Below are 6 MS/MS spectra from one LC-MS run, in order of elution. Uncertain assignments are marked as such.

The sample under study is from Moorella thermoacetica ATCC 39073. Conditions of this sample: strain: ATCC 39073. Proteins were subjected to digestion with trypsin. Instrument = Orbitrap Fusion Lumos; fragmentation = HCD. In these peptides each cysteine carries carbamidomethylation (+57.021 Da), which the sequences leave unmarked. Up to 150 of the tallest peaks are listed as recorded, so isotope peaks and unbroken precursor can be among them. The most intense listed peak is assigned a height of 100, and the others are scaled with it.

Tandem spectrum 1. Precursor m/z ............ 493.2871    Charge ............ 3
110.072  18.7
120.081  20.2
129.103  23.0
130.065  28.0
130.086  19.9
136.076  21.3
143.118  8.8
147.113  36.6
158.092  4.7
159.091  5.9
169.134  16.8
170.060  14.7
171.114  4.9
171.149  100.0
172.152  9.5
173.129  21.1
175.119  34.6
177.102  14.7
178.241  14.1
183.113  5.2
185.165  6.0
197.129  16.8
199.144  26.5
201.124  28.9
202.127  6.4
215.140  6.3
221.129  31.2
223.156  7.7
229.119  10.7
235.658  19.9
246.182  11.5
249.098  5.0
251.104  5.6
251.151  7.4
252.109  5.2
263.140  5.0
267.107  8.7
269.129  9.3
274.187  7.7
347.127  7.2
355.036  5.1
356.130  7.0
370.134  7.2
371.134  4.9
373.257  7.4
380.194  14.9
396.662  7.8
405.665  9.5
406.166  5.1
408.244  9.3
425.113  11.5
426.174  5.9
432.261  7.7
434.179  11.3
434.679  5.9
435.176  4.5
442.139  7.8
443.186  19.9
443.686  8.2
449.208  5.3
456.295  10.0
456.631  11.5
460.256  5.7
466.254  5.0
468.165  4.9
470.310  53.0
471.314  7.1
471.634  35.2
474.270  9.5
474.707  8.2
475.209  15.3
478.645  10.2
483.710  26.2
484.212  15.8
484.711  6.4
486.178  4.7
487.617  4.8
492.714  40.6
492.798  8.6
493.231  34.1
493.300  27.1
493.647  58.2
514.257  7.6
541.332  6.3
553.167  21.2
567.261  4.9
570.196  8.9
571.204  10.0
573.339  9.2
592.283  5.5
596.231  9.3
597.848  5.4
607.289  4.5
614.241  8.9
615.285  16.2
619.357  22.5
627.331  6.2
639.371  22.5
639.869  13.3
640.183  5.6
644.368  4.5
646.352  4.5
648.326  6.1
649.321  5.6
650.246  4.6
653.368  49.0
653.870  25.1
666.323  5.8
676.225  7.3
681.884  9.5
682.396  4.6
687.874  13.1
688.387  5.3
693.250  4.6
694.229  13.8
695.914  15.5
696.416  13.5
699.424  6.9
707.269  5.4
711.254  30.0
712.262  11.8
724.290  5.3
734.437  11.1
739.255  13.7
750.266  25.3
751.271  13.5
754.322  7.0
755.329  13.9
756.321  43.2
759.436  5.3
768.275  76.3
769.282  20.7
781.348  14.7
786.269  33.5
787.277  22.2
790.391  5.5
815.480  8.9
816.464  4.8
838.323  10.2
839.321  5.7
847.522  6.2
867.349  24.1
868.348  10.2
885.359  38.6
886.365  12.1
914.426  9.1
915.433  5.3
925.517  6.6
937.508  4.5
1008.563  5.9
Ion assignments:
y1 +R: 175.119
y2 +V: 274.187
y3 +V: 373.257
y4 +P: 470.310
y4^2+: 235.658
y7 +GTA: 699.424
y9 +PE: 925.517
y11^2+ +LR: 597.848
y12^2+ +T[-18.0106]: 639.371
y13^2+ +L: 695.914
b2 +SL: 201.124
b9: 937.508
y1-NH3: 158.092
y7-NH3: 682.396
b2-H2O: 183.113
b9-H2O^2+: 460.256
a2: 173.129
precursor-NH3^3+: 487.617
b2 iso1: 202.127
y4 iso1: 471.314
y12^2+ iso1: 639.869
y13^2+ iso1: 696.416
Assignment: SLT[-18.0106]LRPEGTAPVVR, very low, 35%

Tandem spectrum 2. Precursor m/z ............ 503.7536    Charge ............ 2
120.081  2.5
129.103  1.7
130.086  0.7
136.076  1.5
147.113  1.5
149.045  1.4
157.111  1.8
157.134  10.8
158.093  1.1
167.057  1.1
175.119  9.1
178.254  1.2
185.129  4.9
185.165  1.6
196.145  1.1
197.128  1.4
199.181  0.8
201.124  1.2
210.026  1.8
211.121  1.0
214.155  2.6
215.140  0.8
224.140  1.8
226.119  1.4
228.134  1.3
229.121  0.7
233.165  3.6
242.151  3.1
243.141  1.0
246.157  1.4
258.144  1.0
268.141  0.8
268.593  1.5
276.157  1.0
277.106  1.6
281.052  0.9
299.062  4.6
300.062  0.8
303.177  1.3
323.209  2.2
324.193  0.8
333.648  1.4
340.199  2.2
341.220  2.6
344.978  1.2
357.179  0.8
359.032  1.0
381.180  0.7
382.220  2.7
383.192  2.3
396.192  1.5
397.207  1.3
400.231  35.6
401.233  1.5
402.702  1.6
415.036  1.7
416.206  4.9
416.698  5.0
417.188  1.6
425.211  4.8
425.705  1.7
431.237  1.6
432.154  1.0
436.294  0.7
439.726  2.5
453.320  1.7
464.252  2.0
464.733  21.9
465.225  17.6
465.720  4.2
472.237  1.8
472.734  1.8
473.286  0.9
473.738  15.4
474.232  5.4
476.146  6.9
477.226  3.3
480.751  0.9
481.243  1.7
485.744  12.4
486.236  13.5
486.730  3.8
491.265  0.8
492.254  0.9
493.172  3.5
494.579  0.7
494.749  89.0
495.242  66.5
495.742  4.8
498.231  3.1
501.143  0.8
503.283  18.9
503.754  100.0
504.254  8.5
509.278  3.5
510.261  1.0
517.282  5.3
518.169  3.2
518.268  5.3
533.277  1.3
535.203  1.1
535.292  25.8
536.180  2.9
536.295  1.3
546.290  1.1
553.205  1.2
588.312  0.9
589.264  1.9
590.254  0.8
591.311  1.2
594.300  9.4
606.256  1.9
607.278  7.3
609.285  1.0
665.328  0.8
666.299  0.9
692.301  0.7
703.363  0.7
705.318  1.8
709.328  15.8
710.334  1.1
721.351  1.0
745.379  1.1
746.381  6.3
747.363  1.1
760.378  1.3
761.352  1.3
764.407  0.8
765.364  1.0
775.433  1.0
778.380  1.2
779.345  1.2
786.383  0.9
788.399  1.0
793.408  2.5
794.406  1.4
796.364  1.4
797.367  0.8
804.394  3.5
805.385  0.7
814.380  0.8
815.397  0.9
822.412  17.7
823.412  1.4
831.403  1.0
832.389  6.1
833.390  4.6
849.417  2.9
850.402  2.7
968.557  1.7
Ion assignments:
y1 +R: 175.119
y2 +A: 246.157
y3 +G: 303.177
y4 +P: 400.231
y5 +D[+37.9469]: 553.205
y5^2+: 277.106
y6^2+ +L: 333.648
y7 +V: 765.364
y8^2+ +L: 439.726
b2 +QL: 242.151
b3 +V: 341.220
b5 +LD[+37.9469]: 607.278
b7 +PG: 761.352
b8 +A: 832.389
y1-NH3: 158.093
y4-H2O: 382.220
y5-NH3: 536.180
y5-NH3^2+: 268.593
b2-H2O: 224.140
b3-H2O: 323.209
b3-NH3: 324.193
b4-H2O: 436.294
b5-H2O: 589.264
b5-NH3: 590.254
b8-H2O: 814.380
a2: 214.155
a8: 804.394
precursor-H2O^2+: 494.749
precursor-NH3^2+: 495.242
precursor^2+: 503.754
int. PGA: 226.119
y4 iso1: 401.233
precursor-NH3^2+ iso1: 495.742
precursor^2+ iso1: 504.254
b8 iso1: 833.390
Assignment: QLVLDPGAR and a calcium ion in place of two protons (+37.947 Da), position not fixed by the fragments, fairly high, 90%

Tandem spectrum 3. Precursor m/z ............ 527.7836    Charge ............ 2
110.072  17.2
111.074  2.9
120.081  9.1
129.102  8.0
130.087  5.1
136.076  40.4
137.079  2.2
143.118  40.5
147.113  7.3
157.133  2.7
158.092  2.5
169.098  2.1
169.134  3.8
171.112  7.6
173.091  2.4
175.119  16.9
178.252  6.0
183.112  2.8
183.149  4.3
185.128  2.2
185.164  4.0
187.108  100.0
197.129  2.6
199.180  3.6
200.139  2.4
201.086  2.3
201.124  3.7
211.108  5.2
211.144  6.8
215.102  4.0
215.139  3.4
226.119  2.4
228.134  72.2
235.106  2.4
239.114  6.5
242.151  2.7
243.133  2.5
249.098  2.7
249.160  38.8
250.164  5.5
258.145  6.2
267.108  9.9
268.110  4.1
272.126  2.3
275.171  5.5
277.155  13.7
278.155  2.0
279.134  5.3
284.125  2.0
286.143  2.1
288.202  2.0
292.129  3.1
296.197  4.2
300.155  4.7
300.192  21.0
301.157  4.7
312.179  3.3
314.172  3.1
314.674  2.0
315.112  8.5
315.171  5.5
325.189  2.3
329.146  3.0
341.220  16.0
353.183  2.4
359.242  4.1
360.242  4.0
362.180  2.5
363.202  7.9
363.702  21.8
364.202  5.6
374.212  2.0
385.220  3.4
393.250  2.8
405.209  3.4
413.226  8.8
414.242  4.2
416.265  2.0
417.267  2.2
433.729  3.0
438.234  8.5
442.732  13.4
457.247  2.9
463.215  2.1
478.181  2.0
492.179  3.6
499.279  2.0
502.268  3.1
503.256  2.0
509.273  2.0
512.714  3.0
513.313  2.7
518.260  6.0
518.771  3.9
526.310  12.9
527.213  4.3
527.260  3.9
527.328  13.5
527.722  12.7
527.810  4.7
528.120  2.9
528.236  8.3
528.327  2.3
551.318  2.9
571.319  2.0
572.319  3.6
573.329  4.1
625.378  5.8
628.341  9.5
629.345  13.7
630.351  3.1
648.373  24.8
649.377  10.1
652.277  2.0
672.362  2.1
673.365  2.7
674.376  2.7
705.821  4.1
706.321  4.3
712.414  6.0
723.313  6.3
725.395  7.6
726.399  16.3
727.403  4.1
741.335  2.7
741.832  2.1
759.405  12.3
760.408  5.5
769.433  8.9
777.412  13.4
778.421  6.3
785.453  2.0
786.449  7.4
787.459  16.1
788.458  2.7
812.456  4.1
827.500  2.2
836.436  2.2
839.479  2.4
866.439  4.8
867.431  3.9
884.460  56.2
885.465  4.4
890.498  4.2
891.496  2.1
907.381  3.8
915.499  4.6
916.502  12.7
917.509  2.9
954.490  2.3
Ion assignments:
y1 +K: 147.113
y2 +Q: 275.171
y3 +Y: 438.234
y4 +L: 551.318
y5 +P: 648.373
y6 +E: 777.412
y7 +L: 890.498
b2 +YL: 277.155
y1-H2O: 129.102
y1-NH3: 130.087
y2-NH3: 258.145
y6-H2O: 759.405
a2: 249.160
precursor-NH3^2+: 518.771
imm. Y: 136.076
imm. Y iso1: 137.079
a2 iso1: 250.164
b2 iso1: 278.155
y5 iso1: 649.377
y6-H2O iso1: 760.408
y6 iso1: 778.421
y7 iso1: 891.496
Assignment: YLEPLYQK as its M+1 isotope, high, 98%
Explained intensity: 20%
Backbone bonds with an ion: 7 of 7

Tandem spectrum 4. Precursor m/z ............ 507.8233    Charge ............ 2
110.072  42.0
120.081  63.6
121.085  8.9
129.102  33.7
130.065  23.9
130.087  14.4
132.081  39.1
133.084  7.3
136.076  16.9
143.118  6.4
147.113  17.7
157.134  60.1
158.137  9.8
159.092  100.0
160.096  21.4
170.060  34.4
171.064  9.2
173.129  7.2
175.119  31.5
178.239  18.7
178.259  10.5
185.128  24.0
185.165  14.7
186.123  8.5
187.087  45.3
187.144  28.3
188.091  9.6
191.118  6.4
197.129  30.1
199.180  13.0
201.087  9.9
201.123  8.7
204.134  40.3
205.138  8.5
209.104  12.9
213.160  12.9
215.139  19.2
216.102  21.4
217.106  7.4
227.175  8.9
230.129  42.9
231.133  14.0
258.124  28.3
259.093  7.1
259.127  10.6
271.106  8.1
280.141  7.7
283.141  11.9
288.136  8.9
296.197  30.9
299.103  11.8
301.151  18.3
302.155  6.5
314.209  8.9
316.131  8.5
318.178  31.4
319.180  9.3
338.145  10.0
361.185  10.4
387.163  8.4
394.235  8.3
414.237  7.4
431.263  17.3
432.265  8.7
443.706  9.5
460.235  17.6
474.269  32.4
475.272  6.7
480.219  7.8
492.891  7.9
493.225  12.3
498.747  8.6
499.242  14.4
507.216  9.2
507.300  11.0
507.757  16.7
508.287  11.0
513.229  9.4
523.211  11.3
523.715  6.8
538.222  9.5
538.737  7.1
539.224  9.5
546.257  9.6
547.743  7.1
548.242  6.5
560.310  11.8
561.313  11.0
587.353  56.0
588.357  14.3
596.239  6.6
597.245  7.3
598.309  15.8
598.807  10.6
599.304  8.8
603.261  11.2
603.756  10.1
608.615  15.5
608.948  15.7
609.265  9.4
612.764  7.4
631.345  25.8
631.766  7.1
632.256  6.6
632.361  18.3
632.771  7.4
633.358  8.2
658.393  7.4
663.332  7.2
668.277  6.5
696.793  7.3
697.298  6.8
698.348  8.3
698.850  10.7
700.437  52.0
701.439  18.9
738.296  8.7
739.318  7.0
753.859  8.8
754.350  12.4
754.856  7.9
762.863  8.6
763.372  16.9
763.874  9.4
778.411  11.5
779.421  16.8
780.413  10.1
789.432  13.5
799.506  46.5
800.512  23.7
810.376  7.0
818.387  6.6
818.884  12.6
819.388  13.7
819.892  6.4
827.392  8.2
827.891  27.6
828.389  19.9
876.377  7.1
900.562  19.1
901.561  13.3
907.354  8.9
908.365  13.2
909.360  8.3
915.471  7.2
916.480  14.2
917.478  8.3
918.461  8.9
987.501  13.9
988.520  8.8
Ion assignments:
y1 +R: 175.119
y3 +AD: 361.185
y4 +I: 474.269
y5 +I: 587.353
y6 +L: 700.437
y7 +V: 799.506
y8 +T: 900.562
b2 +IT: 215.139
b3 +V: 314.209
b2-H2O: 197.129
b3-H2O: 296.197
a2: 187.144
y4 iso1: 475.272
y5 iso1: 588.357
y6 iso1: 701.439
y7 iso1: 800.512
y8 iso1: 901.561
Assignment: ITVLIIADR as its M+1 isotope, high, 99%
Explained intensity: 19%
Backbone bonds with an ion: 7 of 8

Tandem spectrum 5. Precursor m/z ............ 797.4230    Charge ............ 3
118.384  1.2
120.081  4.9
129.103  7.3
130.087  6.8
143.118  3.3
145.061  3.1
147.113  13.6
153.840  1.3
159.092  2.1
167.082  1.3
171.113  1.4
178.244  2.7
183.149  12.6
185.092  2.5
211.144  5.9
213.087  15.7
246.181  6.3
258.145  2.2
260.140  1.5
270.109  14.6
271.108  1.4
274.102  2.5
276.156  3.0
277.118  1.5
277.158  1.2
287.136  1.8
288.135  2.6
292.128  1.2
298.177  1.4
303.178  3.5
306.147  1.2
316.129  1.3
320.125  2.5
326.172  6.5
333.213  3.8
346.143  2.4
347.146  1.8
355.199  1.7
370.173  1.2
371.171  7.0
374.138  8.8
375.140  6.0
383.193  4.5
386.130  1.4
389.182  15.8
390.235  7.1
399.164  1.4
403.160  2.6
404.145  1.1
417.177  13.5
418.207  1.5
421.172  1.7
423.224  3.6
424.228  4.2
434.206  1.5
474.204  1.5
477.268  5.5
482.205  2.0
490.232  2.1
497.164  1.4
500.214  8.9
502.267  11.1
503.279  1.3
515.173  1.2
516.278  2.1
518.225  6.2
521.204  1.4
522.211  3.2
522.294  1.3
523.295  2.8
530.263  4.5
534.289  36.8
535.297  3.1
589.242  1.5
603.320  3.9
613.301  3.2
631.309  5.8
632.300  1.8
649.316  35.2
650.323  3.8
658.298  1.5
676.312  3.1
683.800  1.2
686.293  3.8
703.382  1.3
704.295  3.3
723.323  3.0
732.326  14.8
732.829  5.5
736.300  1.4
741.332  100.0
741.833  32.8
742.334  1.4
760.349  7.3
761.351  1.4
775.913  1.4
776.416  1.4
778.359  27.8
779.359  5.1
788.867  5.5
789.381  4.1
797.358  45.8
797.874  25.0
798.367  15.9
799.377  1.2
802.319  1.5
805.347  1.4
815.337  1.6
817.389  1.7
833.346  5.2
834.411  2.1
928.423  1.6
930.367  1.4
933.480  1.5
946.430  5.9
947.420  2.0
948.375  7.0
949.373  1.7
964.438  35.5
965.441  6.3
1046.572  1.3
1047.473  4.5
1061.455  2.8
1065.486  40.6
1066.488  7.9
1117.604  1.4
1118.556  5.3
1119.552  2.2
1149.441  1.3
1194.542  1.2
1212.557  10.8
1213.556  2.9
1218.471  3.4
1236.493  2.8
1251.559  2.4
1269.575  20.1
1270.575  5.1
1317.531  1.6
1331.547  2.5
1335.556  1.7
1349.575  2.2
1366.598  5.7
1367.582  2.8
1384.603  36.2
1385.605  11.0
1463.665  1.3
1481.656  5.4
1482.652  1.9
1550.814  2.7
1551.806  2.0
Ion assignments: none
Assignment: not identified

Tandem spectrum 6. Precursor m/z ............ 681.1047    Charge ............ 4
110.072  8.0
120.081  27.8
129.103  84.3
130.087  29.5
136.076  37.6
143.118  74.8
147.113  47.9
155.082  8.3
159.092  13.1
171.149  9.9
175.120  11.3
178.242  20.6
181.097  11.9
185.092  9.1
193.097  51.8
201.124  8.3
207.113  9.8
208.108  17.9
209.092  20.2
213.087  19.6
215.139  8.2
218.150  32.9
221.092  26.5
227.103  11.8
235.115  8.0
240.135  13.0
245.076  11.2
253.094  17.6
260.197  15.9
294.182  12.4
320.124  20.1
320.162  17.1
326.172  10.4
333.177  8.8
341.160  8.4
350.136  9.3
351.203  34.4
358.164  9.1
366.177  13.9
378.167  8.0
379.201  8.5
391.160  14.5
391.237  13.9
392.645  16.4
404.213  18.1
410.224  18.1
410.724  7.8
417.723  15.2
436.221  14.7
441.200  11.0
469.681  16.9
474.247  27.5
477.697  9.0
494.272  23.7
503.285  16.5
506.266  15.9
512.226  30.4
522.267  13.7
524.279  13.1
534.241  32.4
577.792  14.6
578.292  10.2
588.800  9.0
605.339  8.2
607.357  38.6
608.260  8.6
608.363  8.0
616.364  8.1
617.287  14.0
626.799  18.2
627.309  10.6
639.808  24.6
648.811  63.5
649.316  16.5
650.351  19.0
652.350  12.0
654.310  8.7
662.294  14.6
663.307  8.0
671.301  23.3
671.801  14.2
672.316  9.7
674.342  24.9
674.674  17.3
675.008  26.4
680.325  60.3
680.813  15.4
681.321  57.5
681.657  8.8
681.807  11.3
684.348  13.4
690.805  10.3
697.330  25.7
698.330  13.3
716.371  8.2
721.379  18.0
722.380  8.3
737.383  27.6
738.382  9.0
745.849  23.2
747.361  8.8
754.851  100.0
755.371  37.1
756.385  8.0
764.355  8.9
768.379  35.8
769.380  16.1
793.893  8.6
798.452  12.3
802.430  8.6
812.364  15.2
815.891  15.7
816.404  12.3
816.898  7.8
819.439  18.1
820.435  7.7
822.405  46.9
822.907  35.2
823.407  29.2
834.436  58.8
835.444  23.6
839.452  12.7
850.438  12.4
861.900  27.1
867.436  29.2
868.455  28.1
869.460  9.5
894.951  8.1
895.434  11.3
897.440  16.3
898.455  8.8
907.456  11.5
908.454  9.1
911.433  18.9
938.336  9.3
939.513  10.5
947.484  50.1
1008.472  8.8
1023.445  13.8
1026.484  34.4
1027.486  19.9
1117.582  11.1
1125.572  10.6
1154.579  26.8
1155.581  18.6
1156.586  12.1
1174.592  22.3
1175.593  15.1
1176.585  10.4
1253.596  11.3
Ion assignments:
y1 +K: 147.113
y2 +A: 218.150
y3 +D: 333.177
y4 +A: 404.213
y5 +V: 503.285
y6 +F: 650.351
y7 +S: 737.383
y8 +P: 834.436
y8^2+: 417.723
y11 +GPW: 1174.592
y13^2+ +EK: 716.371
y16^2+ +DEL: 894.951
b4: 494.272
b5 +I: 607.357
b7 +PD: 819.439
b7^2+: 410.224
b9^2+ +LD: 524.279
b10^2+ +E: 588.800
y1-H2O: 129.103
y1-NH3: 130.087
y2-NH3: 201.124
int. DIP: 326.172
int. GPW: 341.160
int. LDE: 358.164
int. HDI: 366.177
int. DIPD: 441.200
imm. H: 110.072
imm. F: 120.081
imm. W: 159.092
b7^2+ iso1: 410.724
b5 iso1: 608.363
y7 iso1: 738.382
b7 iso1: 820.435
y8 iso1: 835.444
y11 iso1: 1175.593
Assignment: LKHDIPDLDELEKGPWPSFVADAK as its M+1 isotope, high, 99%
Explained intensity: 24%
Backbone bonds with an ion: 16 of 23